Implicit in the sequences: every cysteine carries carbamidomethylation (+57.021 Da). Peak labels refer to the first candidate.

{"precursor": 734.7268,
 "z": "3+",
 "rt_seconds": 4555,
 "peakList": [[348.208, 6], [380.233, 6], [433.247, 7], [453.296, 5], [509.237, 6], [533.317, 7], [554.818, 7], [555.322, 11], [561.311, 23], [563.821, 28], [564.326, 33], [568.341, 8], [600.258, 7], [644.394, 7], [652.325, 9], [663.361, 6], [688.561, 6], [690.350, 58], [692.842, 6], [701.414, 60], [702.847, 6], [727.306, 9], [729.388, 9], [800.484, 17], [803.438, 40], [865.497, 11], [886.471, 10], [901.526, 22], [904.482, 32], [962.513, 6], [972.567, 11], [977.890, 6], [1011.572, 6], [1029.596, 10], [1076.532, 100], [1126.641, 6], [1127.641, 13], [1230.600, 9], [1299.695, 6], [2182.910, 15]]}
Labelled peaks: 644.394 y6 | 701.414 y7 +G | 800.484 y8 +V | 901.526 y9 +T | 972.567 y10 +A | 1029.596 y11 +G | 1126.641 y12 +P | 563.821 y12^2 | 561.311 b5 | 690.350 b6 +E | 803.438 b7 +I | 904.482 b8 +T | 1076.532 b10 +GD | 1230.600 b12 +PG | 1011.572 y11-18 | 554.818 y12-18^2 | 886.471 b8-18 | 692.842 b14-18^2 | 962.513 b20-17^2 | 533.317 a5 | 564.326 y12^2 13C
First choice: RSFGLEITGDPGATVGLVAVDK (confident, 99%)
Chemical formula: C97H160N26O32; Monoisotopic mass: 2201.1692 Da; Mass error: -4.8 ppm; Intensity explained: 77%; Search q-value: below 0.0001; Stretches of unproven order: R1-L5, G9-D10, L17-K22

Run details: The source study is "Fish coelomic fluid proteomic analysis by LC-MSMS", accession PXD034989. Proteins were proteolysed with trypsin. Acquisition instrument: timsTOF Pro.